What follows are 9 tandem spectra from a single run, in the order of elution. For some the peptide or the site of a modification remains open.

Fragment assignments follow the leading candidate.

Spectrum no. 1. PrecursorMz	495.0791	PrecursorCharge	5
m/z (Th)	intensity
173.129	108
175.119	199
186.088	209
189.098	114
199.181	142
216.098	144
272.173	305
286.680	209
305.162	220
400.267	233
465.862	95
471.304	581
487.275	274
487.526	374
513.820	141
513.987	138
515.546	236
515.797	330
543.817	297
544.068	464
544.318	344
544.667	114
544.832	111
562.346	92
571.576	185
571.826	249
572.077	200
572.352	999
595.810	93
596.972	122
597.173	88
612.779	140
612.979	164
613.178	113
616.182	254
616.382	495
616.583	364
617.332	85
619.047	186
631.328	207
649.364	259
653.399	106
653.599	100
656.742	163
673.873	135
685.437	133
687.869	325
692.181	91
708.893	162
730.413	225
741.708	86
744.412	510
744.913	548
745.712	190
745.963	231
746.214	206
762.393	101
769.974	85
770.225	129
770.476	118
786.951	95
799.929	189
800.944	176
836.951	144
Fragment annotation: 175.119 y1 | 272.173 y2 | 286.680 y5(2+) | 400.267 y3 | 471.304 y4 | 572.352 y5 | 649.364 y17(3+) | 685.437 y6
Candidate sequences:
* GGGQIIPTTRRC[Carbamidomethyl]LYAAAITAKPR - probable, 90%
Precursor error: +0.0 ppm; From protein: Eukaryotic translation elongation factor 2 (eEF2, P13060)

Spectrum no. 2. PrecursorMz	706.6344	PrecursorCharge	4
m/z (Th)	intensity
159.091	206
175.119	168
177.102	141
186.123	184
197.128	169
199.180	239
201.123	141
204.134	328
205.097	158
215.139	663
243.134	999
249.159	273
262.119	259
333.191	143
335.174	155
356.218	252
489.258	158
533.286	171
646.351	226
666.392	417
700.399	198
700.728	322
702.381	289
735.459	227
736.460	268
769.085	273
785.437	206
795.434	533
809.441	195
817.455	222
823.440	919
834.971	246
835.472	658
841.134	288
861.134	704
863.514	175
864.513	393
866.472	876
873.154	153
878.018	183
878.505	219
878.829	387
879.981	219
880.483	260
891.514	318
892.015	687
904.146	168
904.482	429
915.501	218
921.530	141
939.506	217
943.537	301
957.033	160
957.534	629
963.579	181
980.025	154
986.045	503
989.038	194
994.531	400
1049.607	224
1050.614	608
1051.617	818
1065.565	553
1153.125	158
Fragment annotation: 201.123 int SL | 215.139 a2 | 243.134 b2 | 356.218 b3 | 489.258 y8-NH3(2+) | 533.286 y9(2+) | 666.392 y5 | 769.085 y21(3+) | 795.434 y6 | 823.440 b15(2+) | 861.134 y23(3+) | 866.472 y7 | 879.981 b16(2+) | 880.483 b16(2+) isotope | 904.146 y24(3+) | 904.482 y24(3+) isotope | 915.501 b17(2+) | 939.506 y17(2+) | 980.025 y18-H2O(2+) | 989.038 y18(2+) | 994.531 y8 | 1065.565 y9 | 1153.125 y21(2+)
Candidate sequences:
* IELYAEKVAARGLC[Carbamidomethyl]AIAQAESLRYK - confident, 99%
Precursor error: -1.0 ppm

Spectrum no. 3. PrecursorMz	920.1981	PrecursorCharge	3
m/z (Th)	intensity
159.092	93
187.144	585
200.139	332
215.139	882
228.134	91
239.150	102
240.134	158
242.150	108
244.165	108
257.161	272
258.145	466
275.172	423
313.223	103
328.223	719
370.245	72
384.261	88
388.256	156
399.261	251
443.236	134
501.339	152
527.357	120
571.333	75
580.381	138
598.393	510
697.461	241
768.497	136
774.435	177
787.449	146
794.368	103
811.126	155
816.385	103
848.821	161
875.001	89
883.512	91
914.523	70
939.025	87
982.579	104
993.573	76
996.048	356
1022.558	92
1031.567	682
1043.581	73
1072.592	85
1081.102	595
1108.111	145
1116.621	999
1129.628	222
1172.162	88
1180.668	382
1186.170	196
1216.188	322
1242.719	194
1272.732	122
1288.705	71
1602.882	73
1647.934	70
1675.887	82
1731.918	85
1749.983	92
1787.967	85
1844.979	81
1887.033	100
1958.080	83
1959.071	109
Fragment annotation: 187.144 a2 | 200.139 int AK | 215.139 b2 | 242.150 int IQ | 257.161 y2-H2O | 258.145 y2-NH3 | 275.172 y2 | 313.223 int LAK | 328.223 b3 | 370.245 y3-H2O | 384.261 int LAKA | 388.256 y3 | 399.261 b4 | 501.339 y4 | 527.357 b5 | 580.381 b6-H2O | 598.393 b6 | 697.461 b7 | 768.497 b8 | 774.435 y7 | 811.126 y23(3+) | 848.821 y24(3+) | 875.001 y16(2+) | 914.523 prec-NH3(3+) | 939.025 y17(2+) | 993.573 b10-NH3 | 996.048 y18(2+) | 1022.558 y19-H2O(2+) | 1031.567 y19(2+) | 1072.592 y20-NH3(2+) | 1081.102 y20(2+) | 1108.111 y21-NH3(2+) | 1116.621 y21(2+) | 1129.628 b22(2+) | 1172.162 y22-NH3(2+) | 1180.668 y22(2+) | 1186.170 b23(2+) | 1216.188 y23(2+) | 1242.719 b24(2+) | 1272.732 y24(2+) | 1647.934 y15
Candidate sequences:
* TLLAKAVANQTSATFLRVVGSELIQK - confident, 99%
Precursor error: -1.0 ppm; From protein: 26S proteasome regulatory subunit 4 (Rpt2, P48601)
Apparently also in the isolation window: LTTNKEFLEKGSLEIVYVDYENIVNVVKPGNR (4+), giving 443.236 y4 | 571.333 y5 | 883.512 y8 | 982.579 y9

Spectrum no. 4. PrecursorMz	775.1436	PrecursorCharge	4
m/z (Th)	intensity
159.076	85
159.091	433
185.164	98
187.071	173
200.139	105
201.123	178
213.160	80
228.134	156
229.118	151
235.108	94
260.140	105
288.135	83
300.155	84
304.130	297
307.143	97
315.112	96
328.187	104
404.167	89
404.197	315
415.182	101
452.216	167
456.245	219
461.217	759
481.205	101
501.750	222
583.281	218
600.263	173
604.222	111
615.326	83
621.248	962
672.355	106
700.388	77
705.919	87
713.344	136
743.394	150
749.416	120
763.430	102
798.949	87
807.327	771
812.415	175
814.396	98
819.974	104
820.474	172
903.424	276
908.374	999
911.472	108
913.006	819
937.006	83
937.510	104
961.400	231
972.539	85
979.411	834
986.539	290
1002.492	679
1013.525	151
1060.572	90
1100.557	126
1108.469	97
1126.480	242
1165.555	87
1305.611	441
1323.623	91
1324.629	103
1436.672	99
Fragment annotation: 159.076 a2 | 159.091 imm W | 185.164 int LV-CO | 187.071 b2 | 200.139 int KA | 201.123 int DL-CO | 213.160 int LV | 229.118 int DL | 260.140 int TW-CO | 288.135 int TW | 300.155 b3 | 307.143 y2 | 315.112 int C[Carbamidomethyl]GP | 328.187 int VLD | 404.167 y6(2+) | 404.197 y3 | 415.182 b4 | 461.217 y4 | 481.205 y8-H2O(2+) | 600.263 b6 | 604.222 y5-NH3 | 621.248 y5 | 713.344 b7 | 749.416 b15(2+) | 798.949 b16(2+) | 807.327 y6 | 814.396 b8 | 908.374 y7 | 913.006 b18(2+) | 961.400 y8-H2O | 979.411 y8 | 986.539 b19(2+) | 1013.525 b10 | 1100.557 b11 | 1108.469 y9-H2O | 1126.480 y9
Candidate sequences:
* ADLDGQLTKASGKLVVLDFFATWC[Carbamidomethyl]GPC[Carbamidomethyl]K - confident, 99%
Precursor error: +1.3 ppm; From protein: Thioredoxin-2 (Trx2, Q9V429)

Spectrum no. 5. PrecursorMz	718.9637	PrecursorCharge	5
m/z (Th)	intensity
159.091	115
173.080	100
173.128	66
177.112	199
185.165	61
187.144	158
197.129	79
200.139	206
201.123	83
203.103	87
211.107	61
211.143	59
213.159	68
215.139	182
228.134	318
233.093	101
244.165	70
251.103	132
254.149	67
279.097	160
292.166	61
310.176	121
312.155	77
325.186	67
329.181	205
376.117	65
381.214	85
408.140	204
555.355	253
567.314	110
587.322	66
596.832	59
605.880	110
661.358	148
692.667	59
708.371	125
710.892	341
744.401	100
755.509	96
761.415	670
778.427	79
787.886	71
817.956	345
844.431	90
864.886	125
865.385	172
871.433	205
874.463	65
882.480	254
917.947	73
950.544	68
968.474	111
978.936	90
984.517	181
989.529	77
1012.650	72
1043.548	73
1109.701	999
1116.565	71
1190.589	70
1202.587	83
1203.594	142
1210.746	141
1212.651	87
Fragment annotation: 251.103 a2 | 279.097 b2 | 292.166 y2-H2O | 310.176 y2 | 376.117 int DEM | 381.214 y3 | 408.140 b3 | 567.314 y5 | 596.832 y10(2+) | 661.358 y11(2+) | 710.892 y12(2+) | 761.415 y13(2+) | 817.956 y14(2+) | 864.886 b15(2+) | 865.385 b15(2+) isotope | 882.480 y15(2+) | 978.936 b17(2+) | 989.529 y17(2+)
Candidate sequences:
* YDEMVEAMKKVASMDVELTVEERNLLSVAYK - probable, 90%
Precursor error: +2.9 ppm

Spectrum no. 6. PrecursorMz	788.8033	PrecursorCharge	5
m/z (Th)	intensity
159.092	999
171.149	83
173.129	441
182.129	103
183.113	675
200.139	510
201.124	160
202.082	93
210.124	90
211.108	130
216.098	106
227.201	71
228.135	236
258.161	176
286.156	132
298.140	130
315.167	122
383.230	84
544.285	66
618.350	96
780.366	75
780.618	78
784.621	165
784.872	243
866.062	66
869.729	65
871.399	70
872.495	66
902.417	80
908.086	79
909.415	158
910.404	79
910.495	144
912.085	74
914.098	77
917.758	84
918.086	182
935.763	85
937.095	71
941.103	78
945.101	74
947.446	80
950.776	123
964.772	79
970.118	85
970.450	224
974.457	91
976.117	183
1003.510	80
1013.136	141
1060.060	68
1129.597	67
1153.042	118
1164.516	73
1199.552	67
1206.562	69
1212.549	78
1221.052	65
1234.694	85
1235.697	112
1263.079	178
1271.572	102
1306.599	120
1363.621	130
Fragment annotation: 200.139 a2 | 210.124 b2-H2O | 211.108 b2-NH3 | 228.135 b2 | 872.495 y7 | 1129.597 y10
Candidate sequences:
* QVAGSMKLELAQYREVAAFAQFGSDLDAATQQLLNR - possible, 60%

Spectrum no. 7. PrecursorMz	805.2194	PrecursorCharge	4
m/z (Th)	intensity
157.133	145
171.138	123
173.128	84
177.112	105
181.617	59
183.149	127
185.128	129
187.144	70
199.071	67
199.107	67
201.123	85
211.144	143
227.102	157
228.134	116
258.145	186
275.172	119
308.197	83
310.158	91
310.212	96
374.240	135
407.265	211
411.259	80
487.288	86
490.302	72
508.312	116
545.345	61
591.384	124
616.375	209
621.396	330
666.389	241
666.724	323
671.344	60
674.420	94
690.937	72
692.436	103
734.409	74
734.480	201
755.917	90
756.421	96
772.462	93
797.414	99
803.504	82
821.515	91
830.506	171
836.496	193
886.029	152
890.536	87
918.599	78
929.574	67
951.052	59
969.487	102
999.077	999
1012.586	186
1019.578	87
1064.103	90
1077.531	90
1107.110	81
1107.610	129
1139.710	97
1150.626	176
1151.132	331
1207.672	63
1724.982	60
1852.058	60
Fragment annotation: 157.133 a2 | 185.128 b2 | 258.145 y2-NH3 | 275.172 y2 | 308.197 int PPL | 310.212 int PLV | 374.240 y3 | 407.265 int PPLV | 411.259 int PLVT | 508.312 int PPLVT | 591.384 b6 | 621.396 int PPLVTL | 666.389 y17(3+) | 666.724 y17(3+) isotope | 674.420 b7-H2O | 690.937 y12(2+) | 692.436 b7 | 772.462 y13(2+) | 836.496 y14(2+) | 886.029 y15(2+) | 918.599 b9 | 999.077 y17(2+) | 1107.110 y19(2+) | 1107.610 y19(2+) isotope | 1150.626 y20(2+) | 1151.132 y20(2+) isotope
Candidate sequences:
* LAPPLVTLLSSEPEVQYVALRNINLIVQK - probable, 90%
Precursor error: -0.0 ppm; From protein: AP complex subunit beta (AP-1-2beta, Q24253)

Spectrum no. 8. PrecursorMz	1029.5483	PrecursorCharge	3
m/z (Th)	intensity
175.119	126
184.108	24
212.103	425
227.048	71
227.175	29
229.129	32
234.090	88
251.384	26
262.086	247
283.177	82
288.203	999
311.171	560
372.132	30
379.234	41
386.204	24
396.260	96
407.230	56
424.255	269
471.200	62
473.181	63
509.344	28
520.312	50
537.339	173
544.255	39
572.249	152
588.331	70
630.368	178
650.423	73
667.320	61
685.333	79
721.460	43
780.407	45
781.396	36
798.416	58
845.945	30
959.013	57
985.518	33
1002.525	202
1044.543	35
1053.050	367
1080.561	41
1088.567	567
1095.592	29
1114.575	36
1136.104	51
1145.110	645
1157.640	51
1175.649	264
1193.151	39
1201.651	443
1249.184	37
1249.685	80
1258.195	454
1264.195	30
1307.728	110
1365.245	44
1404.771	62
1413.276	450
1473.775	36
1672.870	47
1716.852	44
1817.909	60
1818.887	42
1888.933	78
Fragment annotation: 175.119 y1 | 184.108 int PN-CO | 212.103 int PN | 227.175 int LI | 234.090 a2 | 262.086 b2 | 288.203 y2 | 311.171 int PNV | 372.132 int C[Carbamidomethyl]PN | 386.204 y3-NH3 | 424.255 int PNVL | 471.200 int C[Carbamidomethyl]PNV | 473.181 b4 | 537.339 int PNVLI | 544.255 a5 | 572.249 b5 | 588.331 y10(2+) | 630.368 y5 | 650.423 int PNVLIL | 667.320 b6-H2O | 685.333 b6 | 780.407 b7-H2O | 781.396 b7-NH3 | 798.416 b7 | 959.013 y17(2+) | 1002.525 y18(2+) | 1053.050 y19(2+) | 1088.567 y20(2+) | 1136.104 y21-H2O(2+) | 1145.110 y21(2+) | 1157.640 y10-H2O | 1175.649 y10 | 1193.151 y22-NH3(2+) | 1201.651 y22(2+) | 1249.184 y23-H2O(2+) | 1249.685 y23-NH3(2+) | 1258.195 y23(2+) | 1307.728 y24(2+) | 1404.771 y26-NH3(2+) | 1413.276 y26(2+) | 1473.775 y13-NH3 | 1672.870 y15-NH3
Candidate sequences:
* TC[Carbamidomethyl]PNVLILATSNLAQSIDLAFVDRADIR - probable, 90%
Precursor error: +0.0 ppm; From protein: LD24646p (pch2, Q8SX76)

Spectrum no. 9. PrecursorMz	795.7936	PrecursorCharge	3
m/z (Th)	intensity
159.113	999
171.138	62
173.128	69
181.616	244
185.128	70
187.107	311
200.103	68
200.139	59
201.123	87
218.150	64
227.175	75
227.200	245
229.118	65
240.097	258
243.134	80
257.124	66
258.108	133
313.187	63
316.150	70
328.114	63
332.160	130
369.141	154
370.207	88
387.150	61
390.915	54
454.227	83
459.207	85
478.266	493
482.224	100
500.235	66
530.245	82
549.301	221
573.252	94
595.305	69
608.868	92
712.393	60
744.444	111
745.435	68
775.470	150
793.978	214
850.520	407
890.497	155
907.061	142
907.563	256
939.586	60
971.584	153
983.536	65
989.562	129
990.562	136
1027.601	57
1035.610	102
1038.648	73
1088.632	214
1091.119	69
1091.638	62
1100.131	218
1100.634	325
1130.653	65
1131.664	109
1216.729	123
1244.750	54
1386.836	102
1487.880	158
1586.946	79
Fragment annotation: 159.113 a2 | 185.128 int LA | 187.107 b2 | 200.139 y2-H2O | 201.123 y2-NH3 | 218.150 y2 | 227.175 int IL | 229.118 int VE | 240.097 int EQ-H2O | 243.134 int EI | 258.108 int EQ | 316.150 b3 | 332.160 int APY | 369.141 int EQE-H2O | 387.150 int EQE | 478.266 y4 | 500.235 int EQEI | 549.301 y5 | 573.252 b5 | 608.868 y11(2+) | 744.444 y14(2+) | 775.470 y7 | 793.978 y15(2+) | 850.520 y16(2+) | 890.497 y8 | 907.061 y17(2+) | 907.563 y17(2+) isotope | 971.584 y18(2+) | 989.562 y9 | 990.562 y9 isotope | 1035.610 y19(2+) | 1088.632 y10 | 1091.119 y20-H2O(2+) | 1100.131 y20(2+) | 1100.634 y20(2+) isotope | 1216.729 y11 | 1386.836 y13 | 1487.880 y14 | 1586.946 y15
Candidate sequences:
* SVEQEILVTGIKVVDLLAPYAK - confident, 99%
Precursor error: +1.0 ppm

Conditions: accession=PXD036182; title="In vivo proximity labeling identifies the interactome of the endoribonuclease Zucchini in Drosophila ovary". Source species: Drosophila melanogaster. Sample conditions: material: ovary; genotype: transgenic Zucchini-TurboID; treatment: bait: Zucchini-TurboID; extract: streptavidin-enriched biotinylated peptides. Enzyme: trypsin. MS instrument: Orbitrap Eclipse | fragmentation: HCD.